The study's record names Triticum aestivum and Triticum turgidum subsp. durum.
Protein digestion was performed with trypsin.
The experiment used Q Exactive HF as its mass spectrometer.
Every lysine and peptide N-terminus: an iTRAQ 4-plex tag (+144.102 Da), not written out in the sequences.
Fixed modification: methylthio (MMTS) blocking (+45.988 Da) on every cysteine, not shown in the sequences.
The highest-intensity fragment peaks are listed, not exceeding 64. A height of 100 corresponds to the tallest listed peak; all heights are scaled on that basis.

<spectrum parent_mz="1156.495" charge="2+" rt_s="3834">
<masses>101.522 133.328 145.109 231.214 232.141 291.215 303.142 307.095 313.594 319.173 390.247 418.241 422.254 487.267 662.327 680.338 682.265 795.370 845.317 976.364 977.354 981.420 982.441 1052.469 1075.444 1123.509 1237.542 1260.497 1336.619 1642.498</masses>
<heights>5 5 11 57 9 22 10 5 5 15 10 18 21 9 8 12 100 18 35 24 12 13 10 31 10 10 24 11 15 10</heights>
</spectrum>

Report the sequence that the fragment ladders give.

Precursor m/z = 1156.495, charge = 2+, neutral mass = 2310.975 Da.

Starting from water plus a proton (19.018), the y series reads from the C-terminus:
y1 291.215: +272.197 = K(+144.10)
y2 422.254: +131.039 = M
y4 680.338: +258.084 = possibly E + E
y5 795.370: +115.032 = D
y7 981.420: +186.050 = a gap (could be A + D, or E + G, in either order)
y8 1052.469: +71.049 = A
y9 1123.509: +71.040 = A
y10 1237.542: +114.033 = N
y11 1336.619: +99.077 = V
From the last y ion to the intact peptide (MH+): 975.36 = unidentified residues

Take a proton (1.007) as the start and read the b series from the N-terminus:
b1 232.141: +231.134 = S with the terminal +144.10
b2 319.173: +87.032 = S
b3 418.241: +99.068 = V
b5 682.265: +264.024 = a gap (could be C(+45.99) + D, in either order)
b6 845.317: +163.052 = Y
b7 976.364: +131.047 = M
b8 1075.444: +99.080 = V

Partial sequence: SSV{264.024}YMVNAA{186.050}D{258.084}MK.

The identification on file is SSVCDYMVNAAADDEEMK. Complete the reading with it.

- C(mmts)D: calculated 264.024, observed 264.024
- AD: calculated 186.064, observed 186.050
- EE: calculated 258.085, observed 258.084
Whole peptide: calculated 2310.972 Da, measured 2310.975.

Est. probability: 0.99
Identified fragments:
145.109 → intact tag
232.141 → b1
291.215 → y1
319.173 → b2
390.247 → a3
418.241 → b3
422.254 → y2
662.327 → y4-H2O
680.338 → y4
682.265 → b5
795.370 → y5
845.317 → b6
976.364 → b7
981.420 → y7
1052.469 → y8
1075.444 → b8
1123.509 → y9
1237.542 → y10
1260.497 → b10
1336.619 → y11